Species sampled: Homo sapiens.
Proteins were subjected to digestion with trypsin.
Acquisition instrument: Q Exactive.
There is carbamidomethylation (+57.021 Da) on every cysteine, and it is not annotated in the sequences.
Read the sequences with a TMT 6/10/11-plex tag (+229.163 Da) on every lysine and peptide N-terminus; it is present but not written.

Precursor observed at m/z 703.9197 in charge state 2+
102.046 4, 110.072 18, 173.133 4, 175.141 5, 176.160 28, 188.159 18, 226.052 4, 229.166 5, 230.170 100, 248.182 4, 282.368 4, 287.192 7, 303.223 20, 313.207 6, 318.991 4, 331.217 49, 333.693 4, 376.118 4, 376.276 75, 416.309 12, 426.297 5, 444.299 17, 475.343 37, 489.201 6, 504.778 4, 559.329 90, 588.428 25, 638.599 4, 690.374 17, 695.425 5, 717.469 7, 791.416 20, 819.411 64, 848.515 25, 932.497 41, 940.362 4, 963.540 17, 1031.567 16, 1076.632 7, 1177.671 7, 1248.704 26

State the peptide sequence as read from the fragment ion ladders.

Precursor m/z = 703.9197, charge = 2+, neutral mass = 1405.825 Da.

y series read C-terminus first; origin at water plus a proton (19.018):
y1 376.276: +357.258 = K(+229.16)
y2 475.343: +99.067 = V
y3 588.428: +113.085 = L/I
y4 717.469: +129.041 = E
y5 848.515: +131.046 = M
y6 963.540: +115.025 = D
y7 1076.632: +113.092 = L/I
The whole peptide (MH+) lies 330.20 above the last y ion, matching T with the terminal +229.16

Reading from the N-terminal end, the b series starts at a proton (1.007):
b1 331.217: +330.210 = T with the terminal +229.16
b2 444.299: +113.082 = L/I
b3 559.329: +115.030 = D
b4 690.374: +131.045 = M
b5 819.411: +129.037 = E
b6 932.497: +113.086 = L/I
b7 1031.567: +99.070 = V
Beyond the last b ion, up to the whole peptide (MH+, less water): 357.25 = K(+229.16)

The peptide assignment is TIDMELVK, for which the calculated mass is 1405.826 Da. The masses do not tell L from I, so that choice is not read from the ladders.

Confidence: very strong, 99%
Fragment annotation:
230.17 → tag ion
559.33 → b3
376.28 → y1
819.41 → b5
331.22 → b1
932.50 → b6
475.34 → y2
848.52 → y5
588.43 → y3
791.42 → a5
303.22 → a1
690.37 → b4
444.30 → b2
963.54 → y6
1031.57 → b7
416.31 → a2
1076.63 → y7
717.47 → y4
489.20 → internal IDME
426.30 → b2-H2O
376.12 → internal DME